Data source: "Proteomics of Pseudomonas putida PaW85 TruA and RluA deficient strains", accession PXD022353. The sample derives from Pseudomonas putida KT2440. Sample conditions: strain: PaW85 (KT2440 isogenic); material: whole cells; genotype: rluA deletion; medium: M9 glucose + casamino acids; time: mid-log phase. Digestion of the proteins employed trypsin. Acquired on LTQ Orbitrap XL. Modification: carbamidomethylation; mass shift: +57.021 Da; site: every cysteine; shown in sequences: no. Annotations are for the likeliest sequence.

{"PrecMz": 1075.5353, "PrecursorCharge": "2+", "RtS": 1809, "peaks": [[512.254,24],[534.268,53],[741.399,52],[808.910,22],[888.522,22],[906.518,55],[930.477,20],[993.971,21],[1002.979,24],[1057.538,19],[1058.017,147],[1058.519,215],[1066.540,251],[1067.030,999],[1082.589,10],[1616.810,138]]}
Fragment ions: y5 at 512.254, y7 +TK at 741.399, y10 +VIE at 1082.589, y15 at 1616.810, y15^2 at 808.910, b4 at 534.268, b18-17^2 at 993.971, parent-18^2 at 1066.540, parent-17^2 at 1067.030
Best hit: QYKNPHNGEVIETKGGNHK
Reliability: tentative, 60%